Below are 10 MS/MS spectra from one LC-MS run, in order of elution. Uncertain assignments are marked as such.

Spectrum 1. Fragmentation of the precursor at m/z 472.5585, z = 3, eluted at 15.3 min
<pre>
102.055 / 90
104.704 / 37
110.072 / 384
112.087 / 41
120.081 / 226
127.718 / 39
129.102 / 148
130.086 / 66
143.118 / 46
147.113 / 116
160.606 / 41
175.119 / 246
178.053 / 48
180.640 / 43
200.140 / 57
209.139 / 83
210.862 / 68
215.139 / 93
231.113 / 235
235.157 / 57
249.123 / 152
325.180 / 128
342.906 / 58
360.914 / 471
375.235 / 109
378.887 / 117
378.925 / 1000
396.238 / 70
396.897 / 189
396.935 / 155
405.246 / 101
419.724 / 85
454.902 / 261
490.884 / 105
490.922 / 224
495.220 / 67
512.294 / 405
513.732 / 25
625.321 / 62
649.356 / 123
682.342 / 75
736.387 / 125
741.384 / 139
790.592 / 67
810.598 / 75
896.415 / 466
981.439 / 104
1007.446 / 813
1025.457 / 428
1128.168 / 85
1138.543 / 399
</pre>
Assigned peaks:
mz,ion
1007.446,y8-H2O
896.415,y7
1025.457,y8
512.294,y4
1138.543,y9
110.072,immonium H
175.119,y1
120.081,immonium F
249.123,a2
325.180,y5²⁺
736.387,y6
649.356,y5
375.235,y3
102.055,a1
112.087,immonium R-NH3
Putative IDs:
1) EFLEC[Carbamidomethyl]SHHTVR at M+1 (99%)
Observed mass: 1414.654 Da (M+1 peak)

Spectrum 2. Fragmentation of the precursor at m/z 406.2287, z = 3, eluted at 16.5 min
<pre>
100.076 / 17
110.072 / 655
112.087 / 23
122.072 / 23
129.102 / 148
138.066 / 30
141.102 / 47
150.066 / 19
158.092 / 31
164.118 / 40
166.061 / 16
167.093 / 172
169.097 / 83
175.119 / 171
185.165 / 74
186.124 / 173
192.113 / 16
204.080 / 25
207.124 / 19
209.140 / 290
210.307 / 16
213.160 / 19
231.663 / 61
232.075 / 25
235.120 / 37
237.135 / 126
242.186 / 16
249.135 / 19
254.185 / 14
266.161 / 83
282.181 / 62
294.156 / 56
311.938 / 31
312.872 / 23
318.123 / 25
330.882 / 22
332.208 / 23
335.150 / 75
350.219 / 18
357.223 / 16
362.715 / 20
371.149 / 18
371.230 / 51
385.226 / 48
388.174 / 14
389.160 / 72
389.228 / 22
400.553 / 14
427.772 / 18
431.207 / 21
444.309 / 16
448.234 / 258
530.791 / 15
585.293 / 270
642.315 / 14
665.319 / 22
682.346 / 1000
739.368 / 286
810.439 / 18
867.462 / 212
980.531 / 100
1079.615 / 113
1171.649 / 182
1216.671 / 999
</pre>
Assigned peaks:
mz,ion
682.346,y5
1216.671,p
110.072,immonium H
209.140,a2
585.293,y4
448.234,y3
867.462,y6
175.119,y1
237.135,b2
1079.615,y8
335.150,y2
185.165,int(VI-CO)
385.226,b6²⁺
235.120,int(PH)
158.092,y1-NH3
318.123,y2-NH3
112.087,immonium R-NH3
332.208,b3-H2O
665.319,y5-NH3
431.207,y3-NH3
213.160,int(VI)
207.124,int(PH-CO)
350.219,b3
400.553,p-NH3³⁺
Putative IDs:
1) HVIK[Carbamidomethyl]PHIC[Carbamidomethyl]R (75%)
2) something unlisted (25%)
Observed mass: 1215.664 Da

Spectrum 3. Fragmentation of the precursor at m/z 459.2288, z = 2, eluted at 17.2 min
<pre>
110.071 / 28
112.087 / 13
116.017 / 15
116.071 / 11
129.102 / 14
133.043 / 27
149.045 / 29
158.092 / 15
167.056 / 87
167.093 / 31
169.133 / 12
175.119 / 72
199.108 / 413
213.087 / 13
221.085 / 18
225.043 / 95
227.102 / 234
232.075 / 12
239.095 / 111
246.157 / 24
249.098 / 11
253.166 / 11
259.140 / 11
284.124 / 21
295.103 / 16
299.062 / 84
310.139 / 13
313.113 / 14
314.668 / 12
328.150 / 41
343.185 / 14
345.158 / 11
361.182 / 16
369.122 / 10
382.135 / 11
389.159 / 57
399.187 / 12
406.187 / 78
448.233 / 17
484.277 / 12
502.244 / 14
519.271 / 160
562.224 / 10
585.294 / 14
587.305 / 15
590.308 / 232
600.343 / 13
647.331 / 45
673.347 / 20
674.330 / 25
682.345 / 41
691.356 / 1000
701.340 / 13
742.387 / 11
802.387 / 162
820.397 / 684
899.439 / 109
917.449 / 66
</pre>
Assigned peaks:
mz,ion
691.356,y6
820.397,y7
199.108,a2
227.102,b2
590.308,y5
802.387,y7-H2O
519.271,y4
406.187,y3
175.119,y1
917.449,p
389.159,y3-NH3
328.150,b3
133.043,immonium C(cam)
674.330,y6-NH3
246.157,y2
673.347,y6-H2O
158.092,y1-NH3
502.244,y4-NH3
112.087,immonium R-NH3
310.139,b3-H2O
399.187,b4
232.075,int(C[Carbamidomethyl]A)
345.158,int(ALC[Carbamidomethyl])
Putative IDs:
1) PETALC[Carbamidomethyl]AR (99%)
Observed mass: 916.443 Da

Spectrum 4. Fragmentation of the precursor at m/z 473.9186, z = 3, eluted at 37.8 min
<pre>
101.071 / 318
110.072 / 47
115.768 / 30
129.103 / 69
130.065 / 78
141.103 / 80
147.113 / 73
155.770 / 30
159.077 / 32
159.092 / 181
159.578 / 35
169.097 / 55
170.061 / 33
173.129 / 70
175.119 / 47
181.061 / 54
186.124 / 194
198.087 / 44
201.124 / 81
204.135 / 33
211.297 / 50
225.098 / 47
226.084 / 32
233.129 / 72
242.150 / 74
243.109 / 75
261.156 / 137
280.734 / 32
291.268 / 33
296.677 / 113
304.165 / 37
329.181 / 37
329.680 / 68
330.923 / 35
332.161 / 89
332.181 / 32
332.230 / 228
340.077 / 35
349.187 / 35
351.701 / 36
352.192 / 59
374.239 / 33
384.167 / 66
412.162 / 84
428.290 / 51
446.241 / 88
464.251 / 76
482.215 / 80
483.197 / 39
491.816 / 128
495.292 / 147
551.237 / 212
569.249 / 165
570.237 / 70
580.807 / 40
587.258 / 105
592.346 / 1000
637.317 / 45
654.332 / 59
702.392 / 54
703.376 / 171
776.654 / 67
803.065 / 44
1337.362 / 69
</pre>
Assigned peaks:
mz,ion
592.346,y4
101.071,a1
332.230,y2
159.092,immonium W
703.376,y5-NH3
569.249,b5-H2O
495.292,y3
296.677,y4²⁺
587.258,b5
446.241,int(PYK[Carbamidomethyl])
412.162,b3-NH3
201.124,int(SL)
482.215,b4-H2O
243.109,b2
242.150,int(LQ)
147.113,y1
173.129,int(SL-CO)
570.237,b5-NH3
129.103,y1-H2O
352.192,y5-NH3²⁺
225.098,b2-H2O
637.317,b10²⁺
580.807,y9-NH3²⁺
483.197,b4-NH3
329.181,int(SLQ)
349.187,int(YK[Carbamidomethyl])
159.077,int(AS)
226.084,b2-NH3
Putative IDs:
1) QNWASLQPYK[Carbamidomethyl]K (85%)
2) QNWASLQPYKK[Carbamidomethyl] (5%)
The doubt is over which residue is modified.
Observed mass: 1418.734 Da

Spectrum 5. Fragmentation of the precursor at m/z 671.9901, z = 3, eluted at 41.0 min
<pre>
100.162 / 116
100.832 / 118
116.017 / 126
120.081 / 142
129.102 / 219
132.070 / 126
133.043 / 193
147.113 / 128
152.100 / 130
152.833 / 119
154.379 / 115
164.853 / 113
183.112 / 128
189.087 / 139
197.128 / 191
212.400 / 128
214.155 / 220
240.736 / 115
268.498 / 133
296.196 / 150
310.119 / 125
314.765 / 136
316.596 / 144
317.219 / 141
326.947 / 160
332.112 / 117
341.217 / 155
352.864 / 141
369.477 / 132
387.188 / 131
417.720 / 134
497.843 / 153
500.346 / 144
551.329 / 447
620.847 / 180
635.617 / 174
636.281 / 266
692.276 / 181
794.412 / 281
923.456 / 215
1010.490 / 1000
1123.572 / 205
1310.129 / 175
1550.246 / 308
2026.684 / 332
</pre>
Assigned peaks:
mz,ion
1010.490,y8
551.329,y4
794.412,y6
214.155,a2
129.102,y1-H2O
923.456,y7
1123.572,y9
133.043,immonium C(cam)
341.217,b3
147.113,y1
Putative IDs:
1) QLVSDC[Carbamidomethyl]STISEENPH[Carbamidomethyl]LK (30%)
2) something unlisted (70%)
Observed mass: 2012.948 Da

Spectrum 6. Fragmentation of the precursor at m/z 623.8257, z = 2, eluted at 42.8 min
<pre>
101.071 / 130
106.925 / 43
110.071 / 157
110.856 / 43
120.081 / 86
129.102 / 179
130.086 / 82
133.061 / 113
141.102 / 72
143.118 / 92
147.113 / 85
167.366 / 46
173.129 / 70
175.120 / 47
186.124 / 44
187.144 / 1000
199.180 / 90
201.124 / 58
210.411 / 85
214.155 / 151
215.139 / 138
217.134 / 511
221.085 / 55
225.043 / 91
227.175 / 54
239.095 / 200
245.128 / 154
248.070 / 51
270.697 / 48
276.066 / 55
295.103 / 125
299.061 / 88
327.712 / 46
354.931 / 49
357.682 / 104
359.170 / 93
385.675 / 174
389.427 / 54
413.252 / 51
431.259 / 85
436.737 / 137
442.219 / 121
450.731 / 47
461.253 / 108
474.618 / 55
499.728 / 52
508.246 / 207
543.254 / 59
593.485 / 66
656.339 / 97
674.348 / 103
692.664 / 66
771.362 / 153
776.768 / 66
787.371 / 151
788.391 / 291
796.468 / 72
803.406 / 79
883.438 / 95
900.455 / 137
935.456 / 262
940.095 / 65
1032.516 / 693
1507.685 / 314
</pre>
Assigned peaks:
mz,ion
187.144,a2
1032.516,y8
788.391,y6
935.456,y7
508.246,y8-NH3²⁺
771.362,y6-NH3
787.371,int(PFNENK[Carbamidomethyl])
215.139,b2
133.061,y1
674.348,y5
656.339,y5-H2O
359.170,int(PFN)
120.081,immonium F
431.259,y3
543.254,int(NENK[Carbamidomethyl])
413.252,y3-H2O
Putative IDs:
1) TIPFNENK[Carbamidomethyl]LN (70%)
2) something unlisted (30%)
Observed mass: 1245.637 Da

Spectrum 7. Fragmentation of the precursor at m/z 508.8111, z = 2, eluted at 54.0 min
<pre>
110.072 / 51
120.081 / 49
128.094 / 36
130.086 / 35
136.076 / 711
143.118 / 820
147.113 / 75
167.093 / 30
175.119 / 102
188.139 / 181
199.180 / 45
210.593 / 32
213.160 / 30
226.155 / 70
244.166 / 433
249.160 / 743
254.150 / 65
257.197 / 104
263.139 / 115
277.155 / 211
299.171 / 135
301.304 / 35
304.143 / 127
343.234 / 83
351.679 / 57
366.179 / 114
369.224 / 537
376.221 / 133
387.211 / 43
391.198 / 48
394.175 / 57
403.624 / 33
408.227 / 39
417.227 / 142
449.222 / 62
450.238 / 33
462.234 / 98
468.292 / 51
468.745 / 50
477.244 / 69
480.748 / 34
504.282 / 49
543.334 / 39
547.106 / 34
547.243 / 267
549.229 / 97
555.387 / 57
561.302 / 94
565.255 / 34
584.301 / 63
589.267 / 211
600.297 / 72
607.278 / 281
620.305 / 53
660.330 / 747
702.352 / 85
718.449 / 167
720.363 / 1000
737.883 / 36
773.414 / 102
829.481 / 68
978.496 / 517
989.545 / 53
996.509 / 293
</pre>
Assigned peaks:
mz,ion
143.118,a1
136.076,immonium Y
244.166,y2
718.449,y6
299.171,b2
376.221,int(YVI)
462.234,b3
561.302,b4
343.234,y3
147.113,y1
226.155,y2-H2O
829.481,y7-NH3
555.387,y5
504.282,int(QYVI)
391.198,int(QYV)
130.086,y1-NH3
Putative IDs:
1) [Carbamidomethyl]-LQYVIVPK (75%)
2) something unlisted (25%)
Observed mass: 1015.608 Da

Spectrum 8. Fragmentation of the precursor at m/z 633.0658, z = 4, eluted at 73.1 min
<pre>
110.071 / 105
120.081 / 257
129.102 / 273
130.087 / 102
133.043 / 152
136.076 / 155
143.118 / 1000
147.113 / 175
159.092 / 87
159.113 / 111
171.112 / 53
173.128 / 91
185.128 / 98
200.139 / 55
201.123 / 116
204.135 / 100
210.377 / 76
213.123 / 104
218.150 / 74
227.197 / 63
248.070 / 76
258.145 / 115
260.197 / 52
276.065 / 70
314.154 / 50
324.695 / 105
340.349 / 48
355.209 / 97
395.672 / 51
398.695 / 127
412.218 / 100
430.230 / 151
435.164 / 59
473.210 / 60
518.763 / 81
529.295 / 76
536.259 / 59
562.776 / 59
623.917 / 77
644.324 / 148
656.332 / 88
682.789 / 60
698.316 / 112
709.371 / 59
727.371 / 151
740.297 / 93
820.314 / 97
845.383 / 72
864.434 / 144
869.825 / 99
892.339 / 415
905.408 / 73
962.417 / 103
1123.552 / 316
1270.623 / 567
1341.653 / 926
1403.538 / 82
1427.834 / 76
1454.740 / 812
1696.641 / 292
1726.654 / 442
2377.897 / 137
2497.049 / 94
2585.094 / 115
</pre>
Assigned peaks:
mz,ion
143.118,a1
1341.653,y13
1454.740,y14
1270.623,y12
1123.552,y11
129.102,y1-H2O
120.081,immonium F
147.113,y1
133.043,immonium C(cam)
430.230,b4
727.371,y7
644.324,b6
864.434,y8
201.123,y2-NH3
258.145,b2
110.071,immonium H
962.417,b9
130.087,y1-NH3
412.218,b4-H2O
185.128,int(IA)
355.209,y3
656.332,y6
518.763,y10²⁺
248.070,int(DC[Carbamidomethyl]-CO)
529.295,b5
218.150,y2
905.408,b8
276.065,int(DC[Carbamidomethyl])
709.371,y7-H2O
200.139,y2-H2O
171.112,b1
Putative IDs:
1) [Carbamidomethyl]-LSTAVDC[Carbamidomethyl]TGIIAFSATHASVDHAK (90%)
Observed mass: 2528.234 Da

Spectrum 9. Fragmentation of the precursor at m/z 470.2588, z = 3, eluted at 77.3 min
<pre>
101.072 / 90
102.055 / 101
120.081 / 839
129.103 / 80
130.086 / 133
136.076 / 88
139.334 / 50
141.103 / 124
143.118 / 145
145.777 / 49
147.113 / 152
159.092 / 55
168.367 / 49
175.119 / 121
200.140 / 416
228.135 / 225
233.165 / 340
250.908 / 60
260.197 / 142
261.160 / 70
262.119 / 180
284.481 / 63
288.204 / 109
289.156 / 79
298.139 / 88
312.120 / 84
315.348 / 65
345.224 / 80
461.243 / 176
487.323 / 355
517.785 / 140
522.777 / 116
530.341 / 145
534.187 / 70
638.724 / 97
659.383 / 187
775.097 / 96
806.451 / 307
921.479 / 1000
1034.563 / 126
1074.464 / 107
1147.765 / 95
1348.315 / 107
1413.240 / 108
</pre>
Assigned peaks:
mz,ion
921.479,y7
120.081,immonium F
200.140,int(NI-CO)
233.165,a2
806.451,y6
228.135,int(NI)
659.383,y5
262.119,int(FN)
461.243,y7²⁺
530.341,y4
517.785,y8²⁺
1034.563,y8
175.119,y1
102.055,immonium E
345.224,y3
261.160,b2
Putative IDs:
1) LFNIDFEK[Carbamidomethyl]AVR (75%)
2) something unlisted (25%)
Observed mass: 1407.755 Da

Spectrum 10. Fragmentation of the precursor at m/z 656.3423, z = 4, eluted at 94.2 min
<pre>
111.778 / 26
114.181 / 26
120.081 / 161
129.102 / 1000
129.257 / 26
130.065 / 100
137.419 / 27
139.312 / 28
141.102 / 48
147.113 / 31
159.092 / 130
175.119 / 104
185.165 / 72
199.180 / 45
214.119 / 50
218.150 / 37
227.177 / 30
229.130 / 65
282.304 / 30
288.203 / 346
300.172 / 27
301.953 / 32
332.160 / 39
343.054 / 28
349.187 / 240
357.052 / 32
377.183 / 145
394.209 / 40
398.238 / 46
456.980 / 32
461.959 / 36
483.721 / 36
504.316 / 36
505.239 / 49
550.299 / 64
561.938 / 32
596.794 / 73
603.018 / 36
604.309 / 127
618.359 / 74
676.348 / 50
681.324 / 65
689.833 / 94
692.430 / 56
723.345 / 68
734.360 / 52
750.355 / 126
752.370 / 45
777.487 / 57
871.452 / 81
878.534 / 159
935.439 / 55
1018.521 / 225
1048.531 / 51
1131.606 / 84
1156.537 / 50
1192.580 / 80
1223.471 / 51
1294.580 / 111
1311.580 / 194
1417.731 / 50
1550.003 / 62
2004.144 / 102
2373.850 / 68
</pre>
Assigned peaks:
mz,ion
129.102,y1-H2O
1018.521,b10
120.081,immonium F
159.092,immonium W
689.833,y12²⁺
1131.606,b11
871.452,b9
1192.580,y11
618.359,y5
596.794,y11²⁺
681.324,y12-NH3²⁺
1048.531,y9
218.150,y2
504.316,y4
147.113,y1
Putative IDs:
1) KITDLGADGFIIWGSSDDINTK[Carbamidomethyl]AK (40%)
2) something unlisted (60%)
Observed mass: 2621.340 Da

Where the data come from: Taxon: Apis mellifera. Proteo-transcriptomic and comparative genomic study of the origin of bee venom genes across hymenopteran genomes. This dataset holds a single shotgun proteomics run of crude honeybee venom used to validate transcriptome-predicted venom proteins. Sample conditions: material: crude venom. Protease: trypsin. Source instrument: Q Exactive HF-X.